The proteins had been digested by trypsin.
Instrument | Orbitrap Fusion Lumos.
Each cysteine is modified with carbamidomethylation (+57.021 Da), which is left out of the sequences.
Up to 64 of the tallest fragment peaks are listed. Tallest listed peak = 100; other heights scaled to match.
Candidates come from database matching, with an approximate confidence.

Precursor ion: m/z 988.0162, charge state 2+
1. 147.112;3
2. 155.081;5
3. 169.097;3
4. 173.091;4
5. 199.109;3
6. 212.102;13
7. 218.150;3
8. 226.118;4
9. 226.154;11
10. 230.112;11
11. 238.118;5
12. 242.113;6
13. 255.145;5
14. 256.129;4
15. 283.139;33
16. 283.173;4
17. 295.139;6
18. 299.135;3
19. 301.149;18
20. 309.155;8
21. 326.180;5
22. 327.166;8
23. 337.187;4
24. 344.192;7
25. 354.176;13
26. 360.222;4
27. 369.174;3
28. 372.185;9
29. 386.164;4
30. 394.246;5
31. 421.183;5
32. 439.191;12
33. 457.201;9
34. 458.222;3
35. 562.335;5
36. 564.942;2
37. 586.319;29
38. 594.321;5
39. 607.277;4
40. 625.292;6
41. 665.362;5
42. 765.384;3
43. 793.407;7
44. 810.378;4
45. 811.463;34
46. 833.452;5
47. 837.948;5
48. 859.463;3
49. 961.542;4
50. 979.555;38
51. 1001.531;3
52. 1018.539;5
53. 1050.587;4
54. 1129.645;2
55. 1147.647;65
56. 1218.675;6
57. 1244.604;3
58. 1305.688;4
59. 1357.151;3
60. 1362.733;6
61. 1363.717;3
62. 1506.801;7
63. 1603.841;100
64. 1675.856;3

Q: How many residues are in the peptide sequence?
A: 23 residues long.

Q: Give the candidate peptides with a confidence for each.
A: GATAAPGSGSAPAPAPKPEAAAK (confidence 0.99)

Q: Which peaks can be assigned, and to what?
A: 1603.841 (y18), 1147.647 (y12), 979.555 (y10), 811.463 (y8), 283.139 (b4-18), 586.319 (y6), 301.149 (b4), 354.176 (b5-18), 212.102 (b3-18), 230.112 (b3), 226.154 (internal-PK), 372.185 (b5), 457.201 (internal-PGSGSA), 327.166 (internal-SAPA), 793.407 (y18-18(2+)), 344.192 (a5), 1506.801 (y17), 1218.675 (y13), 1362.733 (y15), 242.113 (internal-PGS), 837.948 (y19(2+)), 562.335 (internal-PAPAPK), 394.246 (internal-PAPK), 155.081 (internal-PG), 238.118 (internal-SAP-18), 594.321 (internal-PKPEAA), 173.091 (internal-AT), 226.118 (internal-APG), 360.222 (y4), 386.164 (internal-PGSGS), 256.129 (internal-SAP), 337.187 (internal-APAP), 810.378 (b11-18), 1050.587 (y11), 961.542 (y10-18), 369.174 (internal-PEAA), 147.112 (y1), 169.097 (internal-AP), 218.150 (y2), 299.135 (internal-PGSG), 1129.645 (y12-18)